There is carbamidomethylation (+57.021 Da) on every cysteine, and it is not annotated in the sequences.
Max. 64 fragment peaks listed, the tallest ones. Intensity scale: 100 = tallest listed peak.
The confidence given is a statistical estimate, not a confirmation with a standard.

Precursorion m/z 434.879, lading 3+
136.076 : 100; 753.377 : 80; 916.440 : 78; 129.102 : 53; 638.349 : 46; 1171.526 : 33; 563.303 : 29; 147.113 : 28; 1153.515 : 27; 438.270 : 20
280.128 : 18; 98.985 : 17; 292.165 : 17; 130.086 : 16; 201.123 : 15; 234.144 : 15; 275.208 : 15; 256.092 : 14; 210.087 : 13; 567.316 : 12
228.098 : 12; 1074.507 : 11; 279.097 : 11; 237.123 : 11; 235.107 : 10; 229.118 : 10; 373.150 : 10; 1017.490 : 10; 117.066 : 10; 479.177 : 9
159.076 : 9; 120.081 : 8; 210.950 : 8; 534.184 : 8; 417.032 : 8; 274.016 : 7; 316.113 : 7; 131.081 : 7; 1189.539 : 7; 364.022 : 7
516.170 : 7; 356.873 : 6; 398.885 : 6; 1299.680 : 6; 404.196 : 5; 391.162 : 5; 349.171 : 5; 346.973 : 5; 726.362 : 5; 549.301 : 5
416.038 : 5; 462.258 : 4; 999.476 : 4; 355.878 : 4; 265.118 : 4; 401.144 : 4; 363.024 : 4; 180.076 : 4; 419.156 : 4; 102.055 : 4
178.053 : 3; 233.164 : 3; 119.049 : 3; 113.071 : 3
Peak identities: 102.055 (imm E), 129.102 (y1-H2O), 130.086 (y1-NH3), 131.081 (int GT-CO), 136.076 (imm Y), 147.113 (y1), 159.076 (int GT), 201.123 (a2), 229.118 (b2), 237.123 (int TY-CO), 265.118 (int TY), 275.208 (y2), 279.097 (int YD), 292.165 (int YK), 316.113 (int DAE), 438.270 (y3), 479.177 (int YDAE), 549.301 (y4-H2O), 567.316 (y4), 638.349 (y5), 753.377 (y6), 916.440 (y7), 999.476 (y8-H2O), 1017.490 (y8), 1074.507 (y9), 1171.526 (y10-H2O), 1189.539 (y10)
Proposed peptides:
- LS(fo)GTYDAEYKK - possible
- (fo)-LSGTYDAEYKK - possible
The site of the modification is ambiguous.
Precursor neutral mass: 1301.615 Da

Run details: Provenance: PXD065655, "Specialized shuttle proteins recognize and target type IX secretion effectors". Origin (species): Flavobacterium johnsoniae. Experimental condition: strain: CJ1827 (streptomycin-resistant derivative of ATCC 17061); material: cell lysate; medium: Casitone Yeast Extract (CYE); extract: anti-GFP co-immunoprecipitation after DSSO cross-linking. Digest: trypsin. The mass spectrometer was Q Exactive Plus. Peaks come from MaxQuant's processed lists, in which most multiply charged fragments are given as 1+.